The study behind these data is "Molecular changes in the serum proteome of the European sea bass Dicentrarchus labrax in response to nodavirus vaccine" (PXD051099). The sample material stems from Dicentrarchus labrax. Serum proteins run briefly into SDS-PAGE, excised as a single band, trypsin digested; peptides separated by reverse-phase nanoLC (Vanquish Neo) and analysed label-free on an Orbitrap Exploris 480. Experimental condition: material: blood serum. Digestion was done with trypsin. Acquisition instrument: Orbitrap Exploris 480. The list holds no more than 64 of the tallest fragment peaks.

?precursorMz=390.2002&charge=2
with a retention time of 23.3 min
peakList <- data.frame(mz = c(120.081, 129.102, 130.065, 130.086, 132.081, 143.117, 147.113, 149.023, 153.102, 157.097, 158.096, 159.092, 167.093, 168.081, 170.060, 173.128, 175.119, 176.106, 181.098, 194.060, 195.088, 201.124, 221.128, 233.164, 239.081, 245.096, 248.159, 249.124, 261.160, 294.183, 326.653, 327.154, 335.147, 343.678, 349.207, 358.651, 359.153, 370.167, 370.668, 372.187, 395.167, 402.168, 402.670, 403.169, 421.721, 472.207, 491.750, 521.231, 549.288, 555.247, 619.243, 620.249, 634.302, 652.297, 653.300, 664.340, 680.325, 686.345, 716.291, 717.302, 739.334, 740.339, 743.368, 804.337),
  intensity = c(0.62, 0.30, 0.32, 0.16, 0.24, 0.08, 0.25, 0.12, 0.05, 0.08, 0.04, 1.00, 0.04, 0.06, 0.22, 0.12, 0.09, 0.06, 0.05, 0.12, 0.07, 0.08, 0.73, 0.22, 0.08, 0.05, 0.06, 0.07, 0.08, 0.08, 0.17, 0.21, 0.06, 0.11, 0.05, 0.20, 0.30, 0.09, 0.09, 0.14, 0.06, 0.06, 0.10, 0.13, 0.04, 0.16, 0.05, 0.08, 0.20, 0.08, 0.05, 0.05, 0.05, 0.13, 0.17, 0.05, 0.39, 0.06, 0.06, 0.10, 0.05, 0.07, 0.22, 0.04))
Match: VGEEAFK [95%]
Formula: C35H54N8O12
Monoisotopic mass: 778.3861 Da
Mass error: -0.3 ppm
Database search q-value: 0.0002
Protein: C3/C5 convertase (LOC127363596, A0A8C4EH92)
Organism: Dicentrarchus labrax
Order not shown by the fragments: E3-A5
Peak annotations: imm(F) = 120.081, a2 = 129.102, y1-NH3 = 130.086, y1 = 147.113, b2 = 157.097, y2 = 294.183, y6 = 680.325